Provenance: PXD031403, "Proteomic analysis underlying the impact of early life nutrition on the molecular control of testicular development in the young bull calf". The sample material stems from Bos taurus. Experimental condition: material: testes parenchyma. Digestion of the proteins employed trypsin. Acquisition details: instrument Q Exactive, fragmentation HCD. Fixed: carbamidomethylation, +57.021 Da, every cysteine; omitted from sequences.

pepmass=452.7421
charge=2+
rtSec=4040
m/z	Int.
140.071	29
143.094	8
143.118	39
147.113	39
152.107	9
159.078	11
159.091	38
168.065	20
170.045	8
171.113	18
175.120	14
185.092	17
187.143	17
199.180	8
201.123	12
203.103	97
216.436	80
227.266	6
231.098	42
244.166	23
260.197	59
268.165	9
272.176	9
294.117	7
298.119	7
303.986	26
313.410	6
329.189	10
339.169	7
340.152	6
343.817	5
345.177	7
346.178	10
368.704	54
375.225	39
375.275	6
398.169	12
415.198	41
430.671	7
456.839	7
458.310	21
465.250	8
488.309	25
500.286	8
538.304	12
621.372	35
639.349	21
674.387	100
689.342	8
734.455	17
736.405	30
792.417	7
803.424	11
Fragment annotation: 147.113 (y1), 260.197 (y2), 375.225 (y3), 488.309 (y4), 674.387 (y5), 803.424 (y6), 231.098 (b2), 203.103 (a2), 415.198 (int WLD), 159.091 (imm W)
Interpretation: TEWLDLK
Probability: 0.99
Also possible: none in contention
Modified residues: none | Calculated mass: 903.4702 Da | Precursor error: -0.6 ppm | Bonds covered: 6 of 6 | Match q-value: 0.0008 | Organism: Bos taurus | Measured neutral mass: 903.470 Da